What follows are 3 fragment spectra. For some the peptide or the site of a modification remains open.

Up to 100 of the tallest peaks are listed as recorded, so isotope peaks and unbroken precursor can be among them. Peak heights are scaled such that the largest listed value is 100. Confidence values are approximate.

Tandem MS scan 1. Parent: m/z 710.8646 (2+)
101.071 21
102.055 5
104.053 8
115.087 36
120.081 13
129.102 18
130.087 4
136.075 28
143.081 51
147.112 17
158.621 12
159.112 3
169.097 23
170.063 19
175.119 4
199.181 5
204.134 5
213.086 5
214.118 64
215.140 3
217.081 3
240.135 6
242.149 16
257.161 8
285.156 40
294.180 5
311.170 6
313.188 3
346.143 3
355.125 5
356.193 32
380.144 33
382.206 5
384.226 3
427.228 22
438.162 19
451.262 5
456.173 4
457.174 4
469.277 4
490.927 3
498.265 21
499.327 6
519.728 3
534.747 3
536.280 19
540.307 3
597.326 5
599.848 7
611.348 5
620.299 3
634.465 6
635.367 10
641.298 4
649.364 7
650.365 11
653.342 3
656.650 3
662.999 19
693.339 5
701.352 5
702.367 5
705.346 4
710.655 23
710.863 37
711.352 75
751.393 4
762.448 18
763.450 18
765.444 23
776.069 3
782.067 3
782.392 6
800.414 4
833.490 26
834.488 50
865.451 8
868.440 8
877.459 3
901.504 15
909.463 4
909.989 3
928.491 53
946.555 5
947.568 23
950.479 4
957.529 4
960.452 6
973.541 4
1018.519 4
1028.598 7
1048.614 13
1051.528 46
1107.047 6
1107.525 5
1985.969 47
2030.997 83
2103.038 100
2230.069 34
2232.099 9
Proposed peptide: AAAAAAAKMDGKESK as its M+1 isotope, probable
Theoretical neutral mass: 1418.7188 Da | Taxon: Homo sapiens
Ions assigned: 102.055 imm E, 104.053 imm M, 115.087 a2, 129.102 y1-H2O, 130.087 y1-NH3, 143.081 b2, 147.112 y1, 214.118 b3, 257.161 a4, 285.156 b4, 356.193 b5, 427.228 b6, 498.265 b7, 701.352 p-H2O++

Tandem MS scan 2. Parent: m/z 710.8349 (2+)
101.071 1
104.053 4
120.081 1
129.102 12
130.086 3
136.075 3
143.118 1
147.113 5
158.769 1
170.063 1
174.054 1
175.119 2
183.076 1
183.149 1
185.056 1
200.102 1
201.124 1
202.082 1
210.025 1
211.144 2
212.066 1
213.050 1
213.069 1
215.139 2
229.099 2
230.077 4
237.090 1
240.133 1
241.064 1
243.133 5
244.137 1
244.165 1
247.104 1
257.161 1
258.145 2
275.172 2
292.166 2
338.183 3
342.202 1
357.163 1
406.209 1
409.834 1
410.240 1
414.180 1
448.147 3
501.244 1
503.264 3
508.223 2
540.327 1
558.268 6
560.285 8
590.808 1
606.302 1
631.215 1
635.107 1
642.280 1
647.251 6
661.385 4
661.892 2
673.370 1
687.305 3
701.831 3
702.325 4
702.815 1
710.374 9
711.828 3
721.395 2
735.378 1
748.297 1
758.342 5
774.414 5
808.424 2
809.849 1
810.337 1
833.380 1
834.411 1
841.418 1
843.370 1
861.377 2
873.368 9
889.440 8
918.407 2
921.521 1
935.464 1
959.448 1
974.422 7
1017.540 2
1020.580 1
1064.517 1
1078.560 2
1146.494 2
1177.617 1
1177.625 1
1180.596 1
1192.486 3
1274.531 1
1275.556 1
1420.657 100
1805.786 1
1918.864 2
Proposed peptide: C[+39.9949]PYKDTLGPMQK, favoured
Ions assigned: 101.071 imm Q, 104.053 imm M, 129.102 y1-H2O, 130.086 y1-NH3, 136.075 imm Y, 147.113 y1, 241.064 b2, 257.161 y2-H2O, 258.145 y2-NH3, 275.172 y2, 406.209 y3, 414.180 int. GPMQ, 503.264 y4, 508.223 b9++, 560.285 y5, 590.808 y10++, 647.251 b5, 673.370 y6, 701.831 p-H2O++, 702.325 p-NH3++, 748.297 b6, 774.414 y7, 833.380 a7, 843.370 b7-H2O, 861.377 b7, 889.440 y8, 918.407 b8, 1017.540 y9, 1146.494 b10, 1180.596 y10, 1420.657 p

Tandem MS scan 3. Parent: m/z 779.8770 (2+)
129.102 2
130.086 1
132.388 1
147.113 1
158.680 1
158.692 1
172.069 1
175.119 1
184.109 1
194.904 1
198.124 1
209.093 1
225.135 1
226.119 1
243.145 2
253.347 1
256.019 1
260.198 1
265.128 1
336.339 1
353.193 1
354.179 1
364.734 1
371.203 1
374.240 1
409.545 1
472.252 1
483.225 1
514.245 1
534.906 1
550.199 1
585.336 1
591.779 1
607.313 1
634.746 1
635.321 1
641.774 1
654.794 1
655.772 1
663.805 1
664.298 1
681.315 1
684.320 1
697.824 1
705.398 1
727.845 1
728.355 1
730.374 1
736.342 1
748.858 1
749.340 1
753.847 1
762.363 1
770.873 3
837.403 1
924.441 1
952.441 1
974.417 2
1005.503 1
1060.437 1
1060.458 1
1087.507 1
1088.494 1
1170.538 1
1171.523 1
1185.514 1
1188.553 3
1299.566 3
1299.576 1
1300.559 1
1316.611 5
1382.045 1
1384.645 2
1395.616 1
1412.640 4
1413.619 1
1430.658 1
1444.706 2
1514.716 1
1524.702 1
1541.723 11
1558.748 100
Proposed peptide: NKQTYSTEPNNLK and a sodium ion in place of a proton (+21.982 Da), position not fixed by the fragments, probable
Taxon: Homo sapiens
Ions assigned: 129.102 y1-H2O, 130.086 y1-NH3, 147.113 y1, 225.135 b2-H2O, 226.119 b2-NH3, 243.145 b2, 260.198 y2, 353.193 b3-H2O, 354.179 b3-NH3, 371.203 b3, 374.240 y3, 472.252 b4, 585.336 y5, 635.321 b5, 641.774 b11-NH3++, 697.824 b12-H2O++, 770.873 p-H2O++, 837.403 y7, 924.441 y8, 974.417 b8, 1087.507 y9, 1170.538 y10-H2O, 1171.523 y10-NH3, 1185.514 b10, 1188.553 y10, 1299.566 b11, 1299.576 y11-NH3, 1300.559 b11 M+1, 1316.611 y11, 1384.645 a12, 1395.616 b12-NH3, 1412.640 b12, 1444.706 y12, 1558.748 p

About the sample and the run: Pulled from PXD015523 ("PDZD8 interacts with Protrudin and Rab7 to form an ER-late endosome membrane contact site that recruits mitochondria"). Species sampled: Homo sapiens. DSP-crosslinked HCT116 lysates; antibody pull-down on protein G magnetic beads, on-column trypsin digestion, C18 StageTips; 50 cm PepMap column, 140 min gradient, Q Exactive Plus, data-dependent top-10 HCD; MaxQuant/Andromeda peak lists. The sample was digested using trypsin. Measurements were performed with Q Exactive Plus as the instrument. Peaks come from MaxQuant's processed lists, in which most multiply charged fragments are given as 1+.